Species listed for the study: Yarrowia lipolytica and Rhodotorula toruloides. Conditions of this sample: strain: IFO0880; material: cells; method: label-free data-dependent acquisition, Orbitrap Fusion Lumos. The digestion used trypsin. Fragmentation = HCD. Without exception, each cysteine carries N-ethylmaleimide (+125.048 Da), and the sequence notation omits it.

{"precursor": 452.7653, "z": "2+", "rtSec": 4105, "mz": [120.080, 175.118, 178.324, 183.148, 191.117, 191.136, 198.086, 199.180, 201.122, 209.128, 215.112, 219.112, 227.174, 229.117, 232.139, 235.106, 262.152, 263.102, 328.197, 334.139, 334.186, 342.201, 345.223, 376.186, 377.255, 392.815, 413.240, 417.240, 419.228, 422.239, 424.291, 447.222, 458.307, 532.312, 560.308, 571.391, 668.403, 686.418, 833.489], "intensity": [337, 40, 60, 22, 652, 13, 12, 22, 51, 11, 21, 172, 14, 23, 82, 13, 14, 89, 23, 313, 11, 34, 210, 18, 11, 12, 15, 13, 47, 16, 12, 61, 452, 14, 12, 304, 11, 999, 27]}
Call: AFDILIGR
ID confidence: 0.99
PTMs: none | Elemental formula: C42H69N11O11 | Calculated monoisotopic mass: 903.5178 Da | Precursor mass error: -1.9 ppm | Share of listed intensity explained: 95% | Backbone bonds with an ion: 7 of 7
Interpreted peaks: 120.080: imm F | 175.118: y1+ | 191.117: a2+ | 199.180: IL-CO internal | 201.122: DI-CO internal | 215.112: y2-NH3+ | 219.112: b2+ | 227.174: IL internal | 229.117: DI internal | 232.139: y2+ | 235.106: FD-CO internal | 263.102: FD internal | 328.197: y3-NH3+ | 334.139: b3+ | 342.201: DIL internal | 345.223: y3+ | 376.186: FDI internal | 419.228: a4+ | 447.222: b4+ | 458.307: y4+ | 532.312: a5+ | 560.308: b5+ | 571.391: y5+ | 668.403: y6-H2O+ | 686.418: y6+ | 833.489: y7+